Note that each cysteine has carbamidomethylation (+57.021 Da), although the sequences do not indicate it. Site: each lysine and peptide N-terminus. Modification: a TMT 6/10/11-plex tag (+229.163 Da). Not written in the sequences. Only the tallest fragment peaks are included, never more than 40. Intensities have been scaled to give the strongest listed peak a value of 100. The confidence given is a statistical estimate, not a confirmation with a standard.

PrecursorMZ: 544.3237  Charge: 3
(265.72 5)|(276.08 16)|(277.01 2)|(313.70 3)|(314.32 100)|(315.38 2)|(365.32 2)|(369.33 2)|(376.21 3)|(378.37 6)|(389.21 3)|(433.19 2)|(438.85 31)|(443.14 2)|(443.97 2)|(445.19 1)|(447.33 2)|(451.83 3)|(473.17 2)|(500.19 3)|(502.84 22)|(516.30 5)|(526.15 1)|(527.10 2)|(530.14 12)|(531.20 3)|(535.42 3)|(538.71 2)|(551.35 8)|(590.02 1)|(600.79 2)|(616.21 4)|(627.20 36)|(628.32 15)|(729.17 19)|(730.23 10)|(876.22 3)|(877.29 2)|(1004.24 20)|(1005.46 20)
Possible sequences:
* DSLAIFQPPGK	0.99
PTMs: only the fixed ones; Elemental formula: C70[13C]8H125N15[15N]2O20; Calculated mass: 1629.9496 Da; Matched intensity: 75%; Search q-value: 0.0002; Protein: Voltage-dependent calcium channel beta subunit-associated regulatory protein (Cbarp, Q66L44); Location: 199-209; Organism: Mus musculus; Measured neutral mass: 1629.949 Da
Ion assignments: 376.21 y1, 530.14 y3, 265.72 y3++, 627.20 y4, 314.32 y4++, 378.37 y5++, 451.83 y6++, 616.21 b4, 729.17 b5, 876.22 b6, 438.85 b6++, 1004.24 b7, 502.84 b7++, 551.35 b8++, 531.20 y3 iso1, 730.23 b5 iso1

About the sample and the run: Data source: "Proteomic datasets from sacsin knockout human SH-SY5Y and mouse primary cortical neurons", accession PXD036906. The sample was taken from Mus musculus. Proteolysis: trypsin. MS2 fragmentation method: CID. Fragment tolerance: 0.5 m/z.